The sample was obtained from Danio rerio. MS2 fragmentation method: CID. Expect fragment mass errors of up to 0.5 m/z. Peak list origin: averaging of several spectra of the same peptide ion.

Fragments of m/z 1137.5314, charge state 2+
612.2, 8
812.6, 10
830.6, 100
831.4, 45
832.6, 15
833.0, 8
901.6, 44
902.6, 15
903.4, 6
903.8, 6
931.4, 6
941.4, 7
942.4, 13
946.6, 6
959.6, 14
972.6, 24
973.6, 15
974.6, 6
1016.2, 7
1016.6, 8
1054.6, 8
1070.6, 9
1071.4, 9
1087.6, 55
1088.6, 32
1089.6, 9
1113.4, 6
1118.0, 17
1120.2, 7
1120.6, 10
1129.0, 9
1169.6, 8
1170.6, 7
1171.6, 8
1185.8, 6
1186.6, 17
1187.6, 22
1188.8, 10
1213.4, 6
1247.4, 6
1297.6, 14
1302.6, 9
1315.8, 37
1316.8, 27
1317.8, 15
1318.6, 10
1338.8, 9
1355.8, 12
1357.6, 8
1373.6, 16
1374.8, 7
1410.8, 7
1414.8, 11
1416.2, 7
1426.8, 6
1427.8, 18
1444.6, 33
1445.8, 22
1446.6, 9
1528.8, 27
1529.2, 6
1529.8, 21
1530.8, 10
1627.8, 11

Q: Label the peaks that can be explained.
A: y(7) (830.6); y(8) (901.6); y(9) (972.6); y(10) (1087.6); y(11) (1186.6); y(12) (1315.8); y(13) (1414.8); y(14) (1528.8); y(15) (1627.8); y(19)++ (1016.2); b(9) (959.6); b(11) (1187.6); b(12) (1302.6); b(13) (1373.6); b(14) (1444.6); b(9)-H2O (941.4); b(9)-NH3 (942.4); b(13)-H2O (1355.8); b(14)-H2O (1426.8); b(14)-NH3 (1427.8); a(9) (931.4); b(10)-H2O or y(10)-NH3 (1070.6); y(7) isotope (831.4); y(8) isotope (902.6); y(9) isotope (973.6); y(12) isotope (1316.8)

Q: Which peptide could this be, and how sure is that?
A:
1. DQMSGQVNVEVDAAPQEDLTK, probability 99%

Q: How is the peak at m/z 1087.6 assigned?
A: m/z 1087.6 represents y(10), namely the last 10 residues (DAAPQEDLTK), charge 1+.

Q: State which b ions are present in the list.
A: b9, b11, b12, b13 and b14.

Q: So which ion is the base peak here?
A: At m/z 830.6 the ion is y(7), which denotes the last 7 residues (PQEDLTK), charge 1+.